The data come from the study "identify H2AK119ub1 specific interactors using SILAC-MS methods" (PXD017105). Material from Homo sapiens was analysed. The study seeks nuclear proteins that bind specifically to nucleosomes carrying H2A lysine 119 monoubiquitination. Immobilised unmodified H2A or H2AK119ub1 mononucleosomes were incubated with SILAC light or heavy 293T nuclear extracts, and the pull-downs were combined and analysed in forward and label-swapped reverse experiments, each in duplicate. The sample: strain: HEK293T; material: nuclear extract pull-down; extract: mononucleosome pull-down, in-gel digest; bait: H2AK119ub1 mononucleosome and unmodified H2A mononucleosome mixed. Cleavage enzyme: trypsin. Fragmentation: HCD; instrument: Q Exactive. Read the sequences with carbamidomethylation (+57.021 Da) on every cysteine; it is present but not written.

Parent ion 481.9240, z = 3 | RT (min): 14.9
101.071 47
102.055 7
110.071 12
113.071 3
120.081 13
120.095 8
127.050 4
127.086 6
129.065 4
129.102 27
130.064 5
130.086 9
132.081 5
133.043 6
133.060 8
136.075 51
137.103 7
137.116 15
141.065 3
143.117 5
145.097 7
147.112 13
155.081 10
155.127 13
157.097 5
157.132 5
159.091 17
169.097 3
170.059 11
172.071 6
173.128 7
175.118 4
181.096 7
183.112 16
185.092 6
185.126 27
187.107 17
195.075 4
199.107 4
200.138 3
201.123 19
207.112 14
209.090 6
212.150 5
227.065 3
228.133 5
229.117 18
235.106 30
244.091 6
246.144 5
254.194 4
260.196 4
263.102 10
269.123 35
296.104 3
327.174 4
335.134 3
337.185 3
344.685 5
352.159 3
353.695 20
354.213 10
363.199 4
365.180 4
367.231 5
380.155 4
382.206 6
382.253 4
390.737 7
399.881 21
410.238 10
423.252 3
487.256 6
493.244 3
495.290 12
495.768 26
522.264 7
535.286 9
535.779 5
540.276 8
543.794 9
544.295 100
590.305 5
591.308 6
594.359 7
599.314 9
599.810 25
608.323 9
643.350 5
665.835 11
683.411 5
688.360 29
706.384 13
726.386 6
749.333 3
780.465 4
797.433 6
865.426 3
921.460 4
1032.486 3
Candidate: LDQPGNLPGSNR(+10.01)R(+10.01) [very strong, 99%]
PTMs: a heavy SILAC label on R12 and a heavy SILAC label on R13
Chemical formula: C46[13C]12H98N14[15N]8O20
Calculated mass: 1442.7493 Da
Error: +0.6 ppm
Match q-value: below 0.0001
From protein: Proliferation marker protein Ki-67 (MKI67, P46013)
Position in protein: 1806-1818
Neutral mass: 1442.750 Da
Residues whose order the peaks leave open: G5-N6, P8-R12
Peak annotations:
imm Q: 101.071
y1: 185.126
a2: 201.123
b2: 229.117
internal PGN: 269.123
y6^2: 353.695
y10^3: 363.199
internal PGNL: 382.206
y7^2: 410.238
y9-17^2: 487.256
b5-18: 493.244
y9^2: 495.768
internal PGSNR(+10.01): 522.264
y4-17: 535.286
y10-17^2: 535.779
y10^2: 544.295
y11-18^2: 599.314
y11-17^2: 599.810
y11^2: 608.323
y12^2: 665.835
y6: 706.384